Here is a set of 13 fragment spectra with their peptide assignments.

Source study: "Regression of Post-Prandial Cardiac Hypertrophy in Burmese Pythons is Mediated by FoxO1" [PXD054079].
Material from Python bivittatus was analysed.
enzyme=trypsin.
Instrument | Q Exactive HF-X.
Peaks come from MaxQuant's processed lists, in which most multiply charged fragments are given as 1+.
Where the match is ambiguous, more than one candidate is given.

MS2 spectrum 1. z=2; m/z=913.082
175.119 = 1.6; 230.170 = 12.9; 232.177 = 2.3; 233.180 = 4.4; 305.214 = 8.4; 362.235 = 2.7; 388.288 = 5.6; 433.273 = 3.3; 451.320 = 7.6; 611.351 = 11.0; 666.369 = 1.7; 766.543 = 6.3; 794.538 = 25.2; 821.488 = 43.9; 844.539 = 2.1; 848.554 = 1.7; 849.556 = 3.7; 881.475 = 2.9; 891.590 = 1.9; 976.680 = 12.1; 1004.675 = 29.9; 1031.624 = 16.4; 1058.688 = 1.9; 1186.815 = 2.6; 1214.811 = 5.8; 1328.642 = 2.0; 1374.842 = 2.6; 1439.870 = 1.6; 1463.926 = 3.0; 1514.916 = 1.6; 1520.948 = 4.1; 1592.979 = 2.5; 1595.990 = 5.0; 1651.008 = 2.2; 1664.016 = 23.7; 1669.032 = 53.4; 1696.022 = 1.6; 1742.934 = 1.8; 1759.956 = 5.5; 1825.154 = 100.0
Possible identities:
* (tmtpro)-GK(tmtpro)PIPIC(cam)K(tmtpro) - 0.99
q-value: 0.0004; Protein match: Titin (TTN, A0A9F5I8Y1); Order not shown by the fragments: P5-I6
Annotated peaks: y1+ = 451.320, y2+ = 611.351, y4+ = 821.488, y6+ = 1031.624, y7+ = 1463.926, b1+ = 362.235, b2+ = 794.538, b3+ = 891.590, b4+ = 1004.675, b6+ = 1214.811, b7+ = 1374.842, a2+ = 766.543, a4+ = 976.680, a6+ = 1186.815, precursor+ = 1825.154, intact tag = 305.214

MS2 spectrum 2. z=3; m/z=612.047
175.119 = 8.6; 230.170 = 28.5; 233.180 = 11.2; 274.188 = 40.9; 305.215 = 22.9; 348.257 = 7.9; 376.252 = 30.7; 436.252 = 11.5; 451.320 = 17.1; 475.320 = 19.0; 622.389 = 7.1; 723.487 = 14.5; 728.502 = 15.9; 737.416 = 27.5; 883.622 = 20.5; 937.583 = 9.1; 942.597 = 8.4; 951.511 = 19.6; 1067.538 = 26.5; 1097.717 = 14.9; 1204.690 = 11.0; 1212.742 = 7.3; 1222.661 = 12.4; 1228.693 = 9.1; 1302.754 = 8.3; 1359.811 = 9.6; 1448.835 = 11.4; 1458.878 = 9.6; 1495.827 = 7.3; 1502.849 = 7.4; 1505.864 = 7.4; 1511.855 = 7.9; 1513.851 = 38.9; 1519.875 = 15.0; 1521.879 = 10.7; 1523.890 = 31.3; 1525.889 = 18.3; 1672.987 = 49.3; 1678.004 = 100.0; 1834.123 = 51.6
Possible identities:
* (tmtpro)-AVFDVDK(tmtpro)K(tmtpro) - 0.99
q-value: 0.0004; Protein match: Succinyl-CoA:3-ketoacid-coenzyme A transferase (OXCT1, A0A9F2KWL1); Order not shown by the fragments: V5-D6
Annotated peaks: y1+ = 451.320, y2+ = 883.622, y4+ = 1097.717, y5+ = 1212.742, y6+ = 1359.811, y7+ = 1458.878, b1+ = 376.252, b2+ = 475.320, b3+ = 622.389, b4+ = 737.416, b6+ = 951.511, a1+ = 348.257, precursor+ = 1834.123, intact tag = 305.215

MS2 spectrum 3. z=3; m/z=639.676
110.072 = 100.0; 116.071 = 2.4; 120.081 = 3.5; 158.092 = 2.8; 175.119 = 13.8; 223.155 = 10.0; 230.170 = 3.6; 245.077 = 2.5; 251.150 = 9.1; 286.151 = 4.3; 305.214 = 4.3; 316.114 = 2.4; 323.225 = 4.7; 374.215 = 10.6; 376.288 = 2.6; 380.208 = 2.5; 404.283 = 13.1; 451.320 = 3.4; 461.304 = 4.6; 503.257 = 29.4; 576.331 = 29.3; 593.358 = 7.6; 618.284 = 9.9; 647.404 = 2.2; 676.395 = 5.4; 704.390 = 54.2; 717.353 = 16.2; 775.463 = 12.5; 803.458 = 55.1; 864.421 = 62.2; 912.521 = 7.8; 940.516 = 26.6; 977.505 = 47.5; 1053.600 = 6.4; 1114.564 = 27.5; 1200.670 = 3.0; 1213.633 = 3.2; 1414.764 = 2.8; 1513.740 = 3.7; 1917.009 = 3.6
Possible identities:
* (tmtpro)-VGDQVHLFVDEAQR - 0.99
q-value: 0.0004; Protein match: alanine--tRNA ligase (LOC103048102, A0A9F3QU84); Order not shown by the fragments: A12-Q13
Annotated peaks: y1+ = 175.119, y3+ = 374.215, y4+ = 503.257, y5+ = 618.284, y6+ = 717.353, y7+ = 864.421, y8+ = 977.505, y9+ = 1114.564, y10+ = 1213.633, y13+ = 1513.740, b1+ = 404.283, b2+ = 461.304, b3+ = 576.331, b4+ = 704.390, b5+ = 803.458, b6+ = 940.516, b7+ = 1053.600, b8+ = 1200.670, b10+ = 1414.764, y1-NH3+ = 158.092, y2-NH3+ = 286.151, a1+ = 376.288, a4+ = 676.395, a5+ = 775.463, a6+ = 912.521, precursor+ = 1917.009, int. HL-CO = 223.155, int. DE = 245.077, int. HL = 251.150, int. DEA = 316.114, Imm-H = 110.072, Imm-F = 120.081, intact tag = 305.214

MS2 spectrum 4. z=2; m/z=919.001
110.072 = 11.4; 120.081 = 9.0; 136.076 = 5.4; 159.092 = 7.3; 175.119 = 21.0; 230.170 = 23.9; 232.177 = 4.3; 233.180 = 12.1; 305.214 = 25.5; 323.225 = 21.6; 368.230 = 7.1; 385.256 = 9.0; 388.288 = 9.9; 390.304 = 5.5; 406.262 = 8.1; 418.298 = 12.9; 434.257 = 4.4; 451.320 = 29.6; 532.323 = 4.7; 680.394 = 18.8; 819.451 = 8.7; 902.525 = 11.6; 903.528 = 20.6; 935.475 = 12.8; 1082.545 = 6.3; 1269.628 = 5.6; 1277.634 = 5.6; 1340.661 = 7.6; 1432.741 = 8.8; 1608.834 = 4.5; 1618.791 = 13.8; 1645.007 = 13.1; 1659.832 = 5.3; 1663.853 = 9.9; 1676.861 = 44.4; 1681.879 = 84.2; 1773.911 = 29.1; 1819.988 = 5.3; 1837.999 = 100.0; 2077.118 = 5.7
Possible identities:
* (tmtpro)-TGQQTDFWALPLR - 0.90
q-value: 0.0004; Protein match: FH1/FH2 domain-containing protein 1 isoform X1 (FHOD1, A0A9F2R7B2); Order not shown by the fragments: G2-D6, W8-L10, P11-L12
Annotated peaks: y1+ = 175.119, y3+ = 385.256, y7+ = 902.525, b1+ = 406.262, b6+ = 935.475, b7+ = 1082.545, y3-NH3+ = 368.230, Imm-F = 120.081, Imm-W = 159.092, intact tag = 305.214

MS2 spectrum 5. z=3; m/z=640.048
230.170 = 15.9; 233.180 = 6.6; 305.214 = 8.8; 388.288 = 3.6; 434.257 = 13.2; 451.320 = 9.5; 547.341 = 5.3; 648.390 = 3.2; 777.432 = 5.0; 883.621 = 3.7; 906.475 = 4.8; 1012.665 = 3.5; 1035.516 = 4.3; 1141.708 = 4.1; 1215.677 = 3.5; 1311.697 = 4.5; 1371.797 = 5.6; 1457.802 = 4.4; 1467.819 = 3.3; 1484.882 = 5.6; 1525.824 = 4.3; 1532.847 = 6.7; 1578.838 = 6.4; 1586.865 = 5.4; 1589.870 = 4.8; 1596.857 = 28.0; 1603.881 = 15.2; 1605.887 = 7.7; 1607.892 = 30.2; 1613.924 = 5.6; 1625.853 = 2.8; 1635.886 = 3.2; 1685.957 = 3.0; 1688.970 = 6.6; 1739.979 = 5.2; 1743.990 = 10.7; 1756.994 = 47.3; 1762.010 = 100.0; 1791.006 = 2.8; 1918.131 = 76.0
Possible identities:
* (tmtpro)-ELTEEEK(tmtpro)K(tmtpro) - 0.90
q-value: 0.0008; Order not shown by the fragments: none
Annotated peaks: y1+ = 451.320, y2+ = 883.621, y3+ = 1012.665, y4+ = 1141.708, y6+ = 1371.797, y7+ = 1484.882, b1+ = 434.257, b2+ = 547.341, b3+ = 648.390, b4+ = 777.432, b5+ = 906.475, b6+ = 1035.516, b7+ = 1467.819, precursor+ = 1918.131, intact tag = 305.214

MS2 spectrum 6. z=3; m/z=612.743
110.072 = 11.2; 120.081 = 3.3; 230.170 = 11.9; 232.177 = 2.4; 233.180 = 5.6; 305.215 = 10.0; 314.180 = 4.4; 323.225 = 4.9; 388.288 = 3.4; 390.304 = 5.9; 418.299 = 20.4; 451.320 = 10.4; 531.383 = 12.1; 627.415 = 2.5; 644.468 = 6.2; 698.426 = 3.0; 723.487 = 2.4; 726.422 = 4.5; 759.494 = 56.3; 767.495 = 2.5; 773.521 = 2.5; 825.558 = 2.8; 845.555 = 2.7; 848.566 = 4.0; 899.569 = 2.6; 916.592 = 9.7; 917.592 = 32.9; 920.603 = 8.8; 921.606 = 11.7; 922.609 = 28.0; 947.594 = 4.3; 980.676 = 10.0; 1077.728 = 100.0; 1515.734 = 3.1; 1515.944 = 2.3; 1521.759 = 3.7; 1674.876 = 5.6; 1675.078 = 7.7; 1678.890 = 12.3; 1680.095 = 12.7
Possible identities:
* (tmtpro)-LLLDPPK(tmtpro)K(tmtpro) - 0.99
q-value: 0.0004; Protein match: Serine/threonine-protein phosphatase 6 regulatory subunit 1 isoform X1 (PPP6R1, A0A9F5IG06); Order not shown by the fragments: P6-K7
Annotated peaks: y1+ = 451.320, y3+ = 980.676, y4+ = 1077.728, b1+ = 418.299, b2+ = 531.383, b3+ = 644.468, b4+ = 759.494, a1+ = 390.304, int. PPK(tmtpro) = 627.415, intact tag = 305.215

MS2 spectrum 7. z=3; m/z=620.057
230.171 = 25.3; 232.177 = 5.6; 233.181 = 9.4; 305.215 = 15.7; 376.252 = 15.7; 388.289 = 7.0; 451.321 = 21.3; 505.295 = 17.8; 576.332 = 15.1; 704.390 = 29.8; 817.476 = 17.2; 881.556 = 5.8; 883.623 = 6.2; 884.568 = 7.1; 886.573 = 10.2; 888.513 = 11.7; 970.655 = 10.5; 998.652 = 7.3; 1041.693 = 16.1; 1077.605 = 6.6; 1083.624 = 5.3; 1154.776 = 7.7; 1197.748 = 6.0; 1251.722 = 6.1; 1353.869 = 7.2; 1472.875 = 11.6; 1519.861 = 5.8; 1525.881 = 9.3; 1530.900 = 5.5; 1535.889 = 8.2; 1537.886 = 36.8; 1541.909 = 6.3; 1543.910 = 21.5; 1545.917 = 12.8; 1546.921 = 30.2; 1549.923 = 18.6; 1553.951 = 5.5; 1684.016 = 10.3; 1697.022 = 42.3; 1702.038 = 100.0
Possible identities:
* (tmtpro)-AEAQIASK(tmtpro)K(tmtpro) - 0.99
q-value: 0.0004; Protein match: Aspartate aminotransferase (GOT2, A0A9F2R7H5); Order not shown by the fragments: none
Annotated peaks: y1+ = 451.321, y2+ = 883.623, y3+ = 970.655, y4+ = 1041.693, y5+ = 1154.776, y7+ = 1353.869, b1+ = 376.252, b2+ = 505.295, b3+ = 576.332, b4+ = 704.390, b5+ = 817.476, b6+ = 888.513, intact tag = 305.215

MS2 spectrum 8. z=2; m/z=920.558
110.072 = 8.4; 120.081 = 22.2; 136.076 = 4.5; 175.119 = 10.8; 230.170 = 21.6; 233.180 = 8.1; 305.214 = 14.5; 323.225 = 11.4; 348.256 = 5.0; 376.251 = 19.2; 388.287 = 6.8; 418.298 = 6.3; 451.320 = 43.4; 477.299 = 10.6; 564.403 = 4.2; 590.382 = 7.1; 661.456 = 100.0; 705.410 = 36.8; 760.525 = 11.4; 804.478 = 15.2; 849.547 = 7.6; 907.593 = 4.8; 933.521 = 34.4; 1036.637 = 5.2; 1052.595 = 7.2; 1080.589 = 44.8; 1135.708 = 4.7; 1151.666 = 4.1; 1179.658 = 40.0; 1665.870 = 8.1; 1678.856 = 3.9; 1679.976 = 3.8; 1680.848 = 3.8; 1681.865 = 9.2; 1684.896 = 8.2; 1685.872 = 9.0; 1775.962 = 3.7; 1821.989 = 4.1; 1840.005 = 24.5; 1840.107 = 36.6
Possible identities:
* (tmtpro)-ATLDVEFVPLK(tmtpro) - 0.99
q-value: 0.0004; Protein match: CDKN2A-interacting protein (CDKN2AIP, A0A9F2NH22); Order not shown by the fragments: none
Annotated peaks: y1+ = 451.320, y2+ = 564.403, y3+ = 661.456, y4+ = 760.525, y5+ = 907.593, y6+ = 1036.637, y7+ = 1135.708, b1+ = 376.251, b2+ = 477.299, b3+ = 590.382, b4+ = 705.410, b5+ = 804.478, b6+ = 933.521, b7+ = 1080.589, b8+ = 1179.658, a1+ = 348.256, a7+ = 1052.595, a8+ = 1151.666, precursor+ = 1840.107, Imm-F = 120.081, intact tag = 305.214

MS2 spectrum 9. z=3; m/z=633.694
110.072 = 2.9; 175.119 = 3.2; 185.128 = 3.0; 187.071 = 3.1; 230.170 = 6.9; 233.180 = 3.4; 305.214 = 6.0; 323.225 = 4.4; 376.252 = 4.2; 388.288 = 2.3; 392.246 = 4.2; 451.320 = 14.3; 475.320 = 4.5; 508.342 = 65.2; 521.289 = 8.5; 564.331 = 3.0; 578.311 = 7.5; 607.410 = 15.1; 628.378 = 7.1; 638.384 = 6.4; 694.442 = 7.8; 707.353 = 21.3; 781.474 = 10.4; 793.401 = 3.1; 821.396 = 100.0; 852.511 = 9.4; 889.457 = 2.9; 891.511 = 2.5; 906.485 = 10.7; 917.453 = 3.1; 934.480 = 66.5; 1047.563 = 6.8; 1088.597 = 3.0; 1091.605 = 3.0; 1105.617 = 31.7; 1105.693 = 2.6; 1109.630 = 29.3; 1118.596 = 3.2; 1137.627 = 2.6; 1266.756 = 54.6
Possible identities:
* (tmtpro)-SEGENIIASSVGK(tmtpro) - 0.99
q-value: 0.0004; Protein match: Coatomer subunit delta (ARCN1, A0A9F2KUM3); Order not shown by the fragments: none
Annotated peaks: y1+ = 451.320, y2+ = 508.342, y3+ = 607.410, y4+ = 694.442, y5+ = 781.474, y6+ = 852.511, b1+ = 392.246, b2+ = 521.289, b3+ = 578.311, b4+ = 707.353, b5+ = 821.396, b6+ = 934.480, b7+ = 1047.563, b8+ = 1118.596, b6-NH3+ = 917.453, a5+ = 793.401, a6+ = 906.485, int. IA = 185.128, int. EG = 187.071, intact tag = 305.214

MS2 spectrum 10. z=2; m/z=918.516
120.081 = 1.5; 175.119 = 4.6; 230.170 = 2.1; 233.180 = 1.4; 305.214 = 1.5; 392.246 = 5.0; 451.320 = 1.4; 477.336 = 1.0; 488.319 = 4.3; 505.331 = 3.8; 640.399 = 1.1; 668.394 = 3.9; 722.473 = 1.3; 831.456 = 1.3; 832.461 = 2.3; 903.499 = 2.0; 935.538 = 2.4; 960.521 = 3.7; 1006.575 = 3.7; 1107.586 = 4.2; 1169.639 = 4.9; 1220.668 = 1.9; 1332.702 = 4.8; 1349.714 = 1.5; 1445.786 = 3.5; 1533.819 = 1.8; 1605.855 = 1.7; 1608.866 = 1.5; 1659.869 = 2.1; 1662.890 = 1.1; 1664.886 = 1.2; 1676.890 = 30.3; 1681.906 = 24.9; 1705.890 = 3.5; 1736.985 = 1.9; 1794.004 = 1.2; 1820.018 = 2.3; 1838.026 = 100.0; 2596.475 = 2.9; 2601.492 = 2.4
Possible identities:
* (tmtpro)-SLYYAGFLETLVR - 0.90
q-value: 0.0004; Protein match: Eukaryotic translation initiation factor 3 subunit J (EIF3J, A0A9F2RDW2); Order not shown by the fragments: A5-E9, T10-V12
Annotated peaks: y1+ = 175.119, y4+ = 488.319, b1+ = 392.246, b2+ = 505.331, b3+ = 668.394, b4+ = 831.456, a2+ = 477.336, a3+ = 640.399, Imm-F = 120.081, intact tag = 305.214

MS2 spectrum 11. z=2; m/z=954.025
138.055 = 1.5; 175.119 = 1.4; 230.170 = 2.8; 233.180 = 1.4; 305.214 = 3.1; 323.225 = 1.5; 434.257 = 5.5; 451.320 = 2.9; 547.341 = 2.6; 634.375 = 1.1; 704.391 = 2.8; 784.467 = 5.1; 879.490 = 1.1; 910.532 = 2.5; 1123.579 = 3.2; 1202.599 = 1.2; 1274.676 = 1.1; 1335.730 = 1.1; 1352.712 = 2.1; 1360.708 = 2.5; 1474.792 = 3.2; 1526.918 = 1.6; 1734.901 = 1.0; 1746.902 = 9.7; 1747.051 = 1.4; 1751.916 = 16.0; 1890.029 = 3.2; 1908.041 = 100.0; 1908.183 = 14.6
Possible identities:
* (tmtpro)-ELSSSSLDLVVSGGPR - 0.90
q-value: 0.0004; Protein match: polyribonucleotide nucleotidyltransferase (PNPT1, A0A9F2RDT2); Order not shown by the fragments: S4-D8, L9-V10, V11-P15
Annotated peaks: y1+ = 175.119, y8+ = 784.467, y14+ = 1360.708, b1+ = 434.257, b2+ = 547.341, b3+ = 634.375, b8+ = 1123.579, b10+ = 1335.730, intact tag = 305.214

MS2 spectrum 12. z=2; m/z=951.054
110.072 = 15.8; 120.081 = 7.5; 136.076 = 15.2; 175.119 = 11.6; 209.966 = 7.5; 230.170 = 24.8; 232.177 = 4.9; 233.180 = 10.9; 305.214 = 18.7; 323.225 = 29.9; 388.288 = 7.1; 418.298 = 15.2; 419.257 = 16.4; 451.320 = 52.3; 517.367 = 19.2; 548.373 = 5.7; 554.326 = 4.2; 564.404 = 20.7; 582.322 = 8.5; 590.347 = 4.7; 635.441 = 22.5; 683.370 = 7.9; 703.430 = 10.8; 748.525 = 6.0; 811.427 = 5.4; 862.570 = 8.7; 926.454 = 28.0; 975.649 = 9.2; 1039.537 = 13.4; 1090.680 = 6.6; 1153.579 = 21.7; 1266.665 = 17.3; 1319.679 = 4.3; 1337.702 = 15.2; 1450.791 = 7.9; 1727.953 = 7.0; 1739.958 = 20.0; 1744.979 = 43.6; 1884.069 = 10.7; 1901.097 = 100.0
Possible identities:
* (tmtpro)-NYTQDLNIALK(tmtpro) - 0.99
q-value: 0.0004; Protein match: Uncharacterized protein KIAA0408 homolog (KIAA0408, A0A9F2MVY5); Order not shown by the fragments: none
Annotated peaks: y1+ = 451.320, y2+ = 564.404, y3+ = 635.441, y4+ = 748.525, y5+ = 862.570, y6+ = 975.649, y7+ = 1090.680, b1+ = 419.257, b2+ = 582.322, b3+ = 683.370, b4+ = 811.427, b5+ = 926.454, b6+ = 1039.537, b7+ = 1153.579, b8+ = 1266.665, b9+ = 1337.702, b10+ = 1450.791, a2+ = 554.326, precursor+ = 1901.097, Imm-Y = 136.076, intact tag = 305.214

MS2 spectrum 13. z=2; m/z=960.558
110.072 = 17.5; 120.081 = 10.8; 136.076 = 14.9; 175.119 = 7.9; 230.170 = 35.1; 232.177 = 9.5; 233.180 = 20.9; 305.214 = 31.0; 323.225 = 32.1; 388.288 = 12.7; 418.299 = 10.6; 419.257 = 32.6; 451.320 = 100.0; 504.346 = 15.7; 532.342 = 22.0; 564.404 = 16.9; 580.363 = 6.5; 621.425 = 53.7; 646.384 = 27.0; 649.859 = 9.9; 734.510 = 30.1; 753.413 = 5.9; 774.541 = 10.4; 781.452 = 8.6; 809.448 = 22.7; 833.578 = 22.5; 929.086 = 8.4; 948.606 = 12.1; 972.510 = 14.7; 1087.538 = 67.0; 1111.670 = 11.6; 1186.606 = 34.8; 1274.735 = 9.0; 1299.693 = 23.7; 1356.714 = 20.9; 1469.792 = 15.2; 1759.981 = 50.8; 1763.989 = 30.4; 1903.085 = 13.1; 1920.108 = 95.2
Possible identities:
* (tmtpro)-NINYYDVLGIK(tmtpro) - 0.99
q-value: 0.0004; Protein match: DnaJ homolog subfamily C member 4 (DNAJC4, A0A9F2WG46); Order not shown by the fragments: none
Annotated peaks: y1+ = 451.320, y2+ = 564.404, y3+ = 621.425, y4+ = 734.510, y5+ = 833.578, y6+ = 948.606, y7+ = 1111.670, y8+ = 1274.735, b1+ = 419.257, b2+ = 532.342, b3+ = 646.384, b4+ = 809.448, b5+ = 972.510, b6+ = 1087.538, b7+ = 1186.606, b8+ = 1299.693, b9+ = 1356.714, b10+ = 1469.792, a2+ = 504.346, a4+ = 781.452, precursor+ = 1920.108, Imm-Y = 136.076, intact tag = 305.214